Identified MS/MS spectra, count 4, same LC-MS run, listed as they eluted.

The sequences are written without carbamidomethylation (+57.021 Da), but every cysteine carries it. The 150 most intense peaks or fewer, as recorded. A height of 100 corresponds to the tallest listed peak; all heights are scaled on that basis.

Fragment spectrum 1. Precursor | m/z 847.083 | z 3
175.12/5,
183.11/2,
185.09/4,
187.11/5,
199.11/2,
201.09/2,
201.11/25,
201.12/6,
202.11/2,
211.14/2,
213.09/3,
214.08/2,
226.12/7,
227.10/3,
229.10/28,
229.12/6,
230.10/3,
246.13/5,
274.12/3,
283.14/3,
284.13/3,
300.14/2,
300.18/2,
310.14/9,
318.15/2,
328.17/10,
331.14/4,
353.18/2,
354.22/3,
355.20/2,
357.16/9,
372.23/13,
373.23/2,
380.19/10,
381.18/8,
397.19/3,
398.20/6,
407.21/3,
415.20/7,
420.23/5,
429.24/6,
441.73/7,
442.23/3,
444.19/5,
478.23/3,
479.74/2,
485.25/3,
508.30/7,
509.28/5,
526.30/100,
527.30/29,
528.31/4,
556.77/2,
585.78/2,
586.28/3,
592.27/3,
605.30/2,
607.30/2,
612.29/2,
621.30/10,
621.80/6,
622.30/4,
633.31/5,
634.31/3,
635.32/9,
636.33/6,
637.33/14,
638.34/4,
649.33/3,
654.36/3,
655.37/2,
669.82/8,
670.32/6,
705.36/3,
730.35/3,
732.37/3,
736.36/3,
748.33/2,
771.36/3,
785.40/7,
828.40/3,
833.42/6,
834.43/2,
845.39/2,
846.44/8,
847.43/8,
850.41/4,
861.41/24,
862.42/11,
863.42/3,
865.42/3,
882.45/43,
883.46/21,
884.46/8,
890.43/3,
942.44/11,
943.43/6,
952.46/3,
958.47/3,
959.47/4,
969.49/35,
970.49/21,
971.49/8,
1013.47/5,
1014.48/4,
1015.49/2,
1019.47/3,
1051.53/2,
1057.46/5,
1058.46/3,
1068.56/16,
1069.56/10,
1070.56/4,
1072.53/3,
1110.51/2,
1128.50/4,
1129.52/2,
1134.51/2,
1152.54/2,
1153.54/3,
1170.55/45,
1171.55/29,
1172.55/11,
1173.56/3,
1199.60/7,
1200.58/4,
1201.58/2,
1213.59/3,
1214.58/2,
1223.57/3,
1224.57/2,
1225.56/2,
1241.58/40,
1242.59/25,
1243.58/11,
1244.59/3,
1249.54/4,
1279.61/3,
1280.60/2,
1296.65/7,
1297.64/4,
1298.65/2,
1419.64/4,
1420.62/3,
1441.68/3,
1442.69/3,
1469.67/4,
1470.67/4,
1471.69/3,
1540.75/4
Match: IDYSRPEPPDAPMVSPMQPGPQK as its M+2 isotope
Confidence: confident
Fragment assignments:
526.30 → y5
1170.55 → b10
882.45 → y8
1241.58 → b11
969.49 → y9
1171.55 → b10 M+1
527.30 → y5 M+1
229.10 → int(PM)
201.11 → int(PM-CO)
1242.59 → b11 M+1
861.41 → b7
970.49 → y9 M+1
883.46 → y8 M+1
1068.56 → y10
637.33 → y6-NH3
372.23 → y3
1172.55 → b10 M+2
1243.58 → b11 M+2
942.44 → b17(2+)
862.42 → b7 M+1
621.30 → b11(2+)
380.19 → int(QPGP)
1069.56 → y10 M+1
328.17 → int(PMV)
357.16 → int(PMQ)
310.14 → int(PPD)
635.32 → b5
971.49 → y9 M+2
381.18 → int(PPDA)
884.46 → y8 M+2
669.82 → b12(2+)
415.20 → int(PMVS)
226.12 → int(QP)
785.40 → y7
1296.65 → y12
1199.60 → y11
441.73 → y8(2+)
201.12 → a2
429.24 → y4
833.42 → a7
621.80 → b11(2+) M+1
229.12 → b2
670.32 → b12(2+) M+1
187.11 → int(VS)
444.19 → int(SPMQ)
638.34 → y6-NH3 M+1
1469.67 → b13
1070.56 → y10 M+2
1470.67 → b13 M+1
528.31 → y5 M+2
622.30 → b11(2+) M+2
959.47 → b8 M+1
185.09 → int(SP)
863.42 → b7 M+2
213.09 → int(PD)
1441.68 → a13
227.10 → int(PE)
283.14 → int(QPG)
654.36 → y6
1213.59 → a11
1442.69 → a13 M+1
952.46 → y9-NH3
958.47 → b8
865.42 → y8-NH3
230.10 → int(PM) M+1
442.23 → y8(2+) M+1
1223.57 → b11-H2O
284.13 → int(PDA)
1279.61 → y12-NH3
485.25 → y9(2+)
1153.54 → b10-H2O M+1
478.23 → int(PPDAP)
407.21 → int(YSR)
1244.59 → b11 M+3
586.28 → b10(2+) M+1
828.40 → b15(2+)
732.37 → b6
1173.56 → b10 M+3
354.22 → y3-H2O
1224.57 → b11-H2O M+1
479.74 → b8(2+)
585.78 → b10(2+)
373.23 → y3 M+1
655.37 → y6 M+1
1152.54 → b10-H2O
355.20 → y3-NH3
1051.53 → y10-NH3
318.15 → int(MVS)
202.11 → int(PM-CO) M+1
199.11 → int(PE-CO)
612.29 → b11-H2O(2+)
300.14 → int(APM)

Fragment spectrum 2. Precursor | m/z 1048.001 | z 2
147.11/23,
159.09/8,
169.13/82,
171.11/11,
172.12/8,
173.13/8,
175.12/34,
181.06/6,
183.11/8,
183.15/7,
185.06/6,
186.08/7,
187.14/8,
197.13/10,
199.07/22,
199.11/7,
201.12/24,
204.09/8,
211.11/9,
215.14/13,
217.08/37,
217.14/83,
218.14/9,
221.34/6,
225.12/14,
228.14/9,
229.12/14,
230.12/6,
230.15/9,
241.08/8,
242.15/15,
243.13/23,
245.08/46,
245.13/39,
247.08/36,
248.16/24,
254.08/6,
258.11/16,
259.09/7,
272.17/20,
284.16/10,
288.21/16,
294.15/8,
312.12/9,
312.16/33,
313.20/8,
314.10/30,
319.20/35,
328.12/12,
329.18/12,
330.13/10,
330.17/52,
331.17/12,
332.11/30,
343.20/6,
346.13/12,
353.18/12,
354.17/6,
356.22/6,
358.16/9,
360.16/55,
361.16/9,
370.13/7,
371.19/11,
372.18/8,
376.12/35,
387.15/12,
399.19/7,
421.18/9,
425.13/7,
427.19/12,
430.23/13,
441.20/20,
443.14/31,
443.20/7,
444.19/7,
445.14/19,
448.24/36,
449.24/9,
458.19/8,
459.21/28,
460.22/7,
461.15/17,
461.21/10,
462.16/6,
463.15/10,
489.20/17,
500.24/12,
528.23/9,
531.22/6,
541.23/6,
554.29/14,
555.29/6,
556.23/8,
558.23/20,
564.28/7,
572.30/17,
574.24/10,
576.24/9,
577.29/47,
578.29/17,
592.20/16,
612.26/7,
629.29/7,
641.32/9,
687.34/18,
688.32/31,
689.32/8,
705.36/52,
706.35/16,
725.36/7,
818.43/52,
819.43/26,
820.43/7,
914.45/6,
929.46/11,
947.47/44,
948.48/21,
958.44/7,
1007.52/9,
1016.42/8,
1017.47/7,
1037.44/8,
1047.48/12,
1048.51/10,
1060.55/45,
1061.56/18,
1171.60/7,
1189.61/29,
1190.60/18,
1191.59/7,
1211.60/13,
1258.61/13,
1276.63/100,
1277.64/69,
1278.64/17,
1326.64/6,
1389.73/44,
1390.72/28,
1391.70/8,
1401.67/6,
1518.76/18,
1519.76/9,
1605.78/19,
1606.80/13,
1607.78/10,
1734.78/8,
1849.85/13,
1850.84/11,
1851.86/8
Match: IMDESELSELEIQEEATK as its M+1 isotope
Confidence: confident
Fragment assignments:
1276.63 → y11
217.14 → a2
1277.64 → y11 M+1
360.16 → b3
705.36 → y6
330.17 → int(SEL)
818.43 → y7
577.29 → y5
245.08 → int(DE)
1060.55 → y9
947.47 → y8
1389.73 → y12
245.13 → b2
217.08 → int(ES)
247.08 → int(MD)
448.24 → y4
319.20 → y3
376.12 → int(MDE)
312.16 → int(SEL-H2O)
688.32 → y6-NH3
332.11 → int(DES)
314.10 → int(DES-H2O)
1189.61 → y10
459.21 → int(ESEL)
819.43 → y7 M+1
201.12 → int(LS)
248.16 → y2
147.11 → y1
243.13 → int(EL)
199.07 → int(ES-H2O)
948.48 → y8 M+1
558.23 → b5-H2O
1605.78 → y14
1190.60 → y10 M+1
1518.76 → y13
1061.56 → y9 M+1
687.34 → y6-H2O
489.20 → b4
1278.64 → y11 M+2
461.15 → int(DESE)
578.29 → y5 M+1
258.11 → int(QE)
242.15 → int(IQ)
225.12 → int(EL-H2O)
215.14 → int(EL-CO)
1258.61 → y11-H2O
1849.85 → y16
430.23 → y4-H2O
387.15 → int(QEE)
353.18 → int(EIQ-H2O)
346.13 → int(ESE)
328.12 → int(ESE-H2O)
500.24 → int(EIQE)
331.17 → int(SEL) M+1
929.46 → y8-H2O
371.19 → int(EIQ)
330.13 → int(EEA)
463.15 → int(MDES)
461.21 → a4
1519.76 → y13 M+1
230.15 → y2-H2O
312.12 → int(EEA-H2O)
576.24 → b5
361.16 → b3 M+1
218.14 → a2 M+1
449.24 → y4 M+1
183.11 → int(LS-H2O)
458.19 → int(QEEA)
173.13 → int(LS-CO)
241.08 → int(EE-H2O)
689.32 → y6-NH3 M+1
372.18 → int(ELE)
1016.42 → b9-H2O
259.09 → int(EE)
820.43 → y7 M+2
460.22 → int(ESEL) M+1
1171.60 → y10-H2O
462.16 → int(DESE) M+1
354.17 → int(ELE-H2O)
356.22 → int(LEI)

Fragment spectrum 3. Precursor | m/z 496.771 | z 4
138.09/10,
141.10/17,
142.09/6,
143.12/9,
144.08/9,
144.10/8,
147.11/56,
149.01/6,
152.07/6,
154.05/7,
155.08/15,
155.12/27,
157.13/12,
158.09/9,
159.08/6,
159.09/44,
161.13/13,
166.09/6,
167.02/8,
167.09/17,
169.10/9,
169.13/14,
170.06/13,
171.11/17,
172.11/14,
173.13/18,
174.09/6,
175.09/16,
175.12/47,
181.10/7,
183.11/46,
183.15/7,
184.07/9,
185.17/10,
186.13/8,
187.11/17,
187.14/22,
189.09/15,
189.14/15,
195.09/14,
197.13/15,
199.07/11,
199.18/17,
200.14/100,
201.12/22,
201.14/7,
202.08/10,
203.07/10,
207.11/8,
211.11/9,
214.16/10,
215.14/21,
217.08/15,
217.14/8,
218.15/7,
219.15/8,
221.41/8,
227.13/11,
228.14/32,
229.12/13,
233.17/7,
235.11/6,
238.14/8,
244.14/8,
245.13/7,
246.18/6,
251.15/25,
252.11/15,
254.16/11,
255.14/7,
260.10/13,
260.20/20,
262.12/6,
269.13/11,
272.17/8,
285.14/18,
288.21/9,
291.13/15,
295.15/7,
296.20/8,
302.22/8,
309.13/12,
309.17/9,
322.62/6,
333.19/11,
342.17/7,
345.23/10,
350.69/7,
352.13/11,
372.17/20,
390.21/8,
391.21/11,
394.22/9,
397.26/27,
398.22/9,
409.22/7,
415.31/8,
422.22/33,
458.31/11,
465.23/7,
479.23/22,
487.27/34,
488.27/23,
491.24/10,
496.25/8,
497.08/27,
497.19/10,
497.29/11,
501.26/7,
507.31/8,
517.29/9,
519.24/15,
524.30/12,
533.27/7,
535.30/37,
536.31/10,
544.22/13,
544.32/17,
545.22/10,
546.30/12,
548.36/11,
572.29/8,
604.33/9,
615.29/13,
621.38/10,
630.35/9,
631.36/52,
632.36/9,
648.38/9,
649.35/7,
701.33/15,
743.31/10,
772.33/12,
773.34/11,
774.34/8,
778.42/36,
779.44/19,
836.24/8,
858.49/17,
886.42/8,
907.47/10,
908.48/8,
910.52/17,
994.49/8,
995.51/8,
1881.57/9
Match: NLLGHNILNSEFSFHLK as its M+1 isotope
Confidence: confident
Fragment assignments:
200.14 → a2
147.11 → y1
631.36 → y5
535.30 → b5
778.42 → y6
422.22 → int(LGHN)
228.14 → b2
397.26 → y3
372.17 → int(SFH)
260.20 → y2
858.49 → b8-NH3
544.32 → y4
519.24 → int(FSFH)
309.13 → int(GHN)
907.47 → y7
536.31 → b5 M+1
211.11 → b2-NH3
517.29 → b5-H2O
994.49 → y8
507.31 → a5
201.14 → a2 M+1
649.35 → b6

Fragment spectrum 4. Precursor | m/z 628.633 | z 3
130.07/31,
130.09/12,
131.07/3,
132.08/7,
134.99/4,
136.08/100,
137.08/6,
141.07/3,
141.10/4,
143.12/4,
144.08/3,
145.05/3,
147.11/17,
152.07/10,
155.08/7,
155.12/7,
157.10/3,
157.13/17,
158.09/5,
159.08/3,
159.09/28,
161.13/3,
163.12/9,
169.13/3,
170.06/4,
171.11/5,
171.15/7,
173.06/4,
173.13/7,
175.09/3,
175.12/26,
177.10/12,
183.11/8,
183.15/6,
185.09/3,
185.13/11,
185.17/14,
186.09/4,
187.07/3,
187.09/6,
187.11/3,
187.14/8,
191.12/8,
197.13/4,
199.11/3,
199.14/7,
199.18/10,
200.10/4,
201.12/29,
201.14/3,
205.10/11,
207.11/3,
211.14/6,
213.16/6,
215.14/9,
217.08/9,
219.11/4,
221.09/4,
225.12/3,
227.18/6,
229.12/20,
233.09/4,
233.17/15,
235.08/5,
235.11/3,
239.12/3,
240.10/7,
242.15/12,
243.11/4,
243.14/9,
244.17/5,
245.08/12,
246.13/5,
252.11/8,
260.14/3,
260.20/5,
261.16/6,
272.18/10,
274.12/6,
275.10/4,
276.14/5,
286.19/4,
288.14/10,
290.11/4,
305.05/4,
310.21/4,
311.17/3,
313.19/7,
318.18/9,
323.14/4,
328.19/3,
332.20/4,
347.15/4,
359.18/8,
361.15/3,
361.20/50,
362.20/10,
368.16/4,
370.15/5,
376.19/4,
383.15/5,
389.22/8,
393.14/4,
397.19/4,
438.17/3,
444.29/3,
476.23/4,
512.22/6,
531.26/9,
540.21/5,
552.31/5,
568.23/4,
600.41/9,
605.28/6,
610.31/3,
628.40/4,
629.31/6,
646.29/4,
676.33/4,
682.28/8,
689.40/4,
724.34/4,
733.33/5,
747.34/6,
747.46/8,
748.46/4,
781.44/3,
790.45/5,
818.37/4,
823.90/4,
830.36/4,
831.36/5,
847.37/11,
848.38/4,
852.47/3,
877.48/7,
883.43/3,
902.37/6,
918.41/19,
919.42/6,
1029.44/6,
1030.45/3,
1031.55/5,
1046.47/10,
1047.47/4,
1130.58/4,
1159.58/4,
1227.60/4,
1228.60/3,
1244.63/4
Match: DGYGFIAIQANQEDWR as its M+1 isotope
Confidence: confident
Fragment assignments:
136.08 → imm. Y
361.20 → y2
159.09 → imm. W
175.12 → y1
918.41 → y7
847.37 → y6
362.20 → y2 M+1
1046.47 → y8
318.18 → int(GFI)
389.22 → int(GFIA)
313.19 → int(AIQ)
1029.44 → y8-NH3
919.42 → y7 M+1
605.28 → y4
512.22 → a5
137.08 → imm. Y M+1
733.33 → y5
158.09 → y1-NH3
540.21 → b5
831.36 → y6-NH3 M+1
476.23 → y3
724.34 → b7
368.16 → int(YGF)
1159.58 → y9
332.20 → int(FIA)
1047.47 → y8 M+1
830.36 → y6-NH3
173.06 → b2
393.14 → b4
1030.45 → y8-NH3 M+1

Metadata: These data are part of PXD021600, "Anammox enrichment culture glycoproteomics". The study covers Candidatus Kuenenia stuttgartensis and Candidatus Brocadia sapporoensis. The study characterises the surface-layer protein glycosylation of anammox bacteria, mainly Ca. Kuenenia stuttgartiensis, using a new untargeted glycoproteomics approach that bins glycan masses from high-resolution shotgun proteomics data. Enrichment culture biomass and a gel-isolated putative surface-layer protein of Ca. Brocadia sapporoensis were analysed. Sample details: material: enrichment culture biomass. Digestion of the proteins employed trypsin. Setup: Q Exactive, HCD.